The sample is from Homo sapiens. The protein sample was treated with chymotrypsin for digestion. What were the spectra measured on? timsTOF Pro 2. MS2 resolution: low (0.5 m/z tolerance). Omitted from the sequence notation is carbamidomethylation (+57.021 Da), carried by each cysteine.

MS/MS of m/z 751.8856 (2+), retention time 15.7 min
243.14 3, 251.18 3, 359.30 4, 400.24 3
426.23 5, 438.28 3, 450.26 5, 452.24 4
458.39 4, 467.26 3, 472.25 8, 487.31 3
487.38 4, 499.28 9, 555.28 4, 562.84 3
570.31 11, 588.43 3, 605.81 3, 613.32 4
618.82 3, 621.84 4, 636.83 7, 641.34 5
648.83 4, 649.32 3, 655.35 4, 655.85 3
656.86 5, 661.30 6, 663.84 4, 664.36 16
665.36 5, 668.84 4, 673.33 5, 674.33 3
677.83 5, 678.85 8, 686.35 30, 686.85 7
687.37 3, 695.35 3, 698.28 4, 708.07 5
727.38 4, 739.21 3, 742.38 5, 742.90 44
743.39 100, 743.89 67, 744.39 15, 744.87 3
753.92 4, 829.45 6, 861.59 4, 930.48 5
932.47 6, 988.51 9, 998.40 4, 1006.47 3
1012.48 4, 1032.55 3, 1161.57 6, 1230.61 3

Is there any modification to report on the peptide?
No.

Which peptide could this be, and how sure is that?
QNVEDEAETKKVL
Confidence: high

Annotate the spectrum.
243.14 → b2
359.30 → y3
487.38 → y4
570.31 → y5-H2O
588.43 → y5
678.85 → y12-H2O(2+)
686.35 → b12(2+)
698.28 → b6-NH3
742.90 → precursor-H2O(2+)
988.51 → a9
998.40 → b9-H2O
1032.55 → y9
1161.57 → y10

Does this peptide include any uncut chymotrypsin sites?
No, none.

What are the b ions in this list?
b2 and b12.